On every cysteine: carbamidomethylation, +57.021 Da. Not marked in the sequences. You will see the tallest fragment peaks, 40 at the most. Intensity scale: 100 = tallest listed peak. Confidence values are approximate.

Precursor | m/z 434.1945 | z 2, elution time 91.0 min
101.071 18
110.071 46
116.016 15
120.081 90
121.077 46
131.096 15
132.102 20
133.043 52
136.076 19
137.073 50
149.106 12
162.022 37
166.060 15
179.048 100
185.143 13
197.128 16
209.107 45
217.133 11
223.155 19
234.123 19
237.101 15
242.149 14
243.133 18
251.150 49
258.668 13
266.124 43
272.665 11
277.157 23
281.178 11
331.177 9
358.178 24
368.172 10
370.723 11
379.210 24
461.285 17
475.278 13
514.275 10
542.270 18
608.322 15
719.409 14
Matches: {"GAHIYFC": 0.95}
Calculated monoisotopic mass: 866.3745 Da; Error: -0.1 ppm; Share of listed intensity explained: 41%; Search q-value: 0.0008; Precursor neutral mass: 866.374 Da; Peptide ends: one end was not made by the enzyme; Order taken from the database: G1-H3
What each peak is:
101.071 18 a2
110.071 46 immonium H
116.016 15 ?
120.081 90 immonium F
121.077 46 ?
131.096 15 ?
132.102 20 ?
133.043 52 immonium C(cam)
136.076 19 immonium Y
137.073 50 ?
149.106 12 ?
162.022 37 ?
166.060 15 ?
179.048 100 y1
185.143 13 ?
197.128 16 ?
209.107 45 ?
217.133 11 ?
223.155 19 ?
234.123 19 ?
237.101 15 ?
242.149 14 ?
243.133 18 ?
251.150 49 ?
258.668 13 ?
266.124 43 b3
272.665 11 ?
277.157 23 ?
281.178 11 ?
331.177 9 ?
358.178 24 ?
368.172 10 ?
370.723 11 ?
379.210 24 b4
461.285 17 ?
475.278 13 ?
514.275 10 a5
542.270 18 b5
608.322 15 ?
719.409 14 ?

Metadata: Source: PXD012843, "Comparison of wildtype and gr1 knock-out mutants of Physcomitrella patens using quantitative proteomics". Biological source: Physcomitrium patens. The study asks how loss of the plastid/mitochondrial glutathione reductase GR1 affects the moss proteome and redox balance. Wild-type background (redox sensor line) and gr1 knockout protonema were metabolically labelled with 15N and mixed, under low light or after 1 h of high light, with one label swap per light condition. Recorded for this sample: material: protonema; treatment: low light; mixed genotypes: wild type background (plastid roGFP2 sensor line) and gr1 knockout. The enzyme used for digestion was trypsin. Peptides were fragmented with HCD and the spectra were recorded on Q Exactive.